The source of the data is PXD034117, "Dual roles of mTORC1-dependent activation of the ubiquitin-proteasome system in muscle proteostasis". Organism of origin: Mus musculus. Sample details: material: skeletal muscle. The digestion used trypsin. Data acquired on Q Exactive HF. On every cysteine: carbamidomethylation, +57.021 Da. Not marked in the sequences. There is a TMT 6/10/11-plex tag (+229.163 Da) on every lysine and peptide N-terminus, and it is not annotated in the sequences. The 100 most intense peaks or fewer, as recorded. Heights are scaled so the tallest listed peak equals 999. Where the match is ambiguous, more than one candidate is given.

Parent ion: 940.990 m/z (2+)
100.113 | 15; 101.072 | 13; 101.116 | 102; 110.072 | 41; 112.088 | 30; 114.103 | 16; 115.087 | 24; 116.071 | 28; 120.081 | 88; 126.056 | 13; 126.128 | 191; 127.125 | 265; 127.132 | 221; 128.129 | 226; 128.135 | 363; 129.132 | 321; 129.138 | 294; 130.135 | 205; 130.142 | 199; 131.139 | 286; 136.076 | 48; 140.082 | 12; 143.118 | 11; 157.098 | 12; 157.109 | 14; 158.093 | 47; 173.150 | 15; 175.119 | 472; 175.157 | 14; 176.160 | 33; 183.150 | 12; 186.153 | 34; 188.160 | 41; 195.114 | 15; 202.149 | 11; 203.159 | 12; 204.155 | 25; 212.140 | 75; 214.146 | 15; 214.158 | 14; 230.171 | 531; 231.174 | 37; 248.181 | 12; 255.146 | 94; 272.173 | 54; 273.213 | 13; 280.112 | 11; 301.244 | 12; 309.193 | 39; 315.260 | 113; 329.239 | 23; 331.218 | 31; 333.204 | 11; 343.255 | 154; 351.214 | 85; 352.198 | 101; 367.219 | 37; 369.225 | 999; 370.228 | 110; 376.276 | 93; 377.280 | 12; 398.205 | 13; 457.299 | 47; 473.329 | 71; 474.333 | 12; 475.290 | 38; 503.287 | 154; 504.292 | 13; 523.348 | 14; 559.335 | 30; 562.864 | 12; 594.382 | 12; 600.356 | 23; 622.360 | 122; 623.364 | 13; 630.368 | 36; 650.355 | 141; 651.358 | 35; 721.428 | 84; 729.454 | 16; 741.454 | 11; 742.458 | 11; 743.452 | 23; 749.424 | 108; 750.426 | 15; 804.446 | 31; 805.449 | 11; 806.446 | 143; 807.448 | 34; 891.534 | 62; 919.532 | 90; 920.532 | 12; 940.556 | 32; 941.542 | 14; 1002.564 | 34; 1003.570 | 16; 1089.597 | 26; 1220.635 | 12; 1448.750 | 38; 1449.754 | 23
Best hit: LCFVGLMSM(ox)IDPPR (prob. 0.50); alternatively LCFVGLM(ox)SMIDPPR (prob. 0.50)
The fragments leave the site open.
Measured neutral mass: 1879.965 Da
Explained peaks for the first candidate:
immonium R-NH3 112.088
immonium F 120.081
tag reporter 126.128
tag reporter 127.125
tag reporter 127.132
tag reporter 128.129
tag reporter 128.135
tag reporter 129.132
tag reporter 129.138
tag reporter 130.135
tag reporter 130.142
tag reporter 131.139
int VG 157.098
y1-H2O+ 157.109
y1-NH3+ 158.093
y1+ 175.119
int PP 195.114
tag ion 230.171
tag ion isotope 231.174
y2-NH3+ 255.146
y2+ 272.173
a1+ 315.260
b1+ 343.255
y3-H2O+ 351.214
y3-NH3+ 352.198
y3+ 369.225
y3+ isotope 370.228
a2+ 475.290
b2+ 503.287
b2+ isotope 504.292
a3+ 622.360
a3+ isotope 623.364
b3+ 650.355
b3+ isotope 651.358
a4+ 721.428
b4+ 749.424
b4+ isotope 750.426
b5+ 806.446
b5+ isotope 807.448
a6+ 891.534
b6+ 919.532
b6+ isotope 920.532
b9-CH4SO+ 1220.635
b11-CH4SO+ 1448.750
b11-CH4SO+ isotope 1449.754